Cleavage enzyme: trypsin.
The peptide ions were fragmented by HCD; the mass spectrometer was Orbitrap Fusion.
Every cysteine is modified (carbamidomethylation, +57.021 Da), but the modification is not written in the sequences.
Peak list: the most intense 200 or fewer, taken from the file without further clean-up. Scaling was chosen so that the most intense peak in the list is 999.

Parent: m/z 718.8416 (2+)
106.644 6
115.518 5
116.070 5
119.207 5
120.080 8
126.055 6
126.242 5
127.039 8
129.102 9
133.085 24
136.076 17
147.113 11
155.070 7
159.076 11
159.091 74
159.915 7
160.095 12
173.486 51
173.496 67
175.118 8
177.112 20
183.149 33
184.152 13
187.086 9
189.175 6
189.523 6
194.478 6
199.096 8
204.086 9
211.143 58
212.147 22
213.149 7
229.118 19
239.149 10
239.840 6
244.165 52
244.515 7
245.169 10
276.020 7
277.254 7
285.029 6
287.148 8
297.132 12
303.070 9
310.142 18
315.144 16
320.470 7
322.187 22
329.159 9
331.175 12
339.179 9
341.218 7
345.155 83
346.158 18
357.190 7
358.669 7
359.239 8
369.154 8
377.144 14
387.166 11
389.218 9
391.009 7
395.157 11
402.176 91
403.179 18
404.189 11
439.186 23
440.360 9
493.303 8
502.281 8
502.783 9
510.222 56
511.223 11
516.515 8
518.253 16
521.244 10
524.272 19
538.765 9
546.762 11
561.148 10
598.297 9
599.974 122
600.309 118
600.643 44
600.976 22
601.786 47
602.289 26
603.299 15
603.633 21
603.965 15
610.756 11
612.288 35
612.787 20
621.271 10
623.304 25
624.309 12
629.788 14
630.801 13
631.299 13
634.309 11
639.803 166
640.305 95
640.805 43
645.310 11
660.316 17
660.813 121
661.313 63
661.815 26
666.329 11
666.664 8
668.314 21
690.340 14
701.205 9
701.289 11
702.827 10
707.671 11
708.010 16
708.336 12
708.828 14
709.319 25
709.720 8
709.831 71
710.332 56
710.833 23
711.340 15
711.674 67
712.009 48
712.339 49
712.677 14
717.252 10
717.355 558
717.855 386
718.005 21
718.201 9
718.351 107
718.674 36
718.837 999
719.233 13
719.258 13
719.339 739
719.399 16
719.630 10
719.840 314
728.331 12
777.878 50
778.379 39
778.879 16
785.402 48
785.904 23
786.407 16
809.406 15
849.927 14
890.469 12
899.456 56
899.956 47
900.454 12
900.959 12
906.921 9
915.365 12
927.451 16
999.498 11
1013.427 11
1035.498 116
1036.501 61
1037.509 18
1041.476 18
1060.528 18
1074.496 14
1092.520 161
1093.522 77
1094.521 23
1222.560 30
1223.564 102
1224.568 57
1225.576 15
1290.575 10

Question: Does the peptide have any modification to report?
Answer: Yes. Present: dioxidation on M12.

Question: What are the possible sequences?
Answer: TGWGPESVIAEM[+31.9898]K, 90%

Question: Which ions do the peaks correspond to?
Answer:
129.102	y1-H2O
147.113	y1
159.076	b2
159.091	imm W
160.095	imm W isotope
310.142	y2
345.155	b3
346.158	b3 isotope
402.176	b4
403.179	b4 isotope
439.186	y3
510.222	y4
511.223	y4 isotope
518.253	y9^2
546.762	y10^2
623.304	y5
624.309	y5 isotope
630.801	y11-H2O^2
631.299	y11-H2O^2 isotope
639.803	y11^2
640.305	y11^2 isotope
640.805	y11^2 2nd isotope
668.314	y12^2
709.831	parent-H2O^2
710.332	parent-H2O^2 isotope
710.833	parent-H2O^2 2nd isotope
711.340	parent-H2O^2 3rd isotope
718.837	parent^2
719.339	parent^2 isotope
719.840	parent^2 2nd isotope
809.406	y7
899.456	a9
900.454	a9 isotope
927.451	b9
1035.498	y9
1036.501	y9 isotope
1037.509	y9 2nd isotope
1092.520	y10
1093.522	y10 isotope
1094.521	y10 2nd isotope

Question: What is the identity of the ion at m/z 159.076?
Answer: That peak, m/z 159.076, is b2: the first 2 residues (TG), charge 1+.

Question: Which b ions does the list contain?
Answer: b2, b3, b4 and b9.

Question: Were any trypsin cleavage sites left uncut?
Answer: Missed cleavages: none.